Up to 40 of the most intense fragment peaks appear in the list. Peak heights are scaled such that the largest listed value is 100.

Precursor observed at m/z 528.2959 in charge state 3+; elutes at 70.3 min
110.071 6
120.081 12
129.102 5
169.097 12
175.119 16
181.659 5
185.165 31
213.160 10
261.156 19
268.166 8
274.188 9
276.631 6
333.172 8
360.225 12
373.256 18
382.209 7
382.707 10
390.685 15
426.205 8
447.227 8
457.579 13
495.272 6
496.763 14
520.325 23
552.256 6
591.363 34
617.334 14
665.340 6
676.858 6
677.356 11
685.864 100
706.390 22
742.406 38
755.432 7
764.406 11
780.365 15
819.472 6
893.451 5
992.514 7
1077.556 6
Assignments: 175.119 = y1, 274.188 = y2, 373.256 = y3, 520.325 = y4, 591.363 = y5, 706.390 = y6, 819.472 = y7, 1077.556 = y9, 617.334 = y10 2+, 685.864 = y11 2+, 457.579 = y11 3+, 742.406 = y12 2+, 495.272 = y12 3+, 213.160 = b2, 764.406 = b6, 382.707 = b6 2+, 992.514 = b8, 496.763 = b8 2+, 676.858 = y11-H2O 2+, 677.356 = y11-NH3 2+, 185.165 = a2, 447.227 = internal-LDAF, 552.256 = internal-HREE, 110.071 = imm H, 120.081 = imm F
Top candidate: VLHREELDAFVVR
Conf.: 99%
Runners-up: none in contention
Calculated monoisotopic mass: 1581.8627 Da; Precursor error: +2.0 ppm; Intensity explained: 76%; Precursor neutral mass: 1581.866 Da; Stretches of unproven order: none

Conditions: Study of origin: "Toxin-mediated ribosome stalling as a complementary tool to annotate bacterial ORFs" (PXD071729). The sample was sourced from Mycobacterium tuberculosis H37Rv. The peptides come from proteins digested with trypsin. Instrument | Orbitrap Eclipse.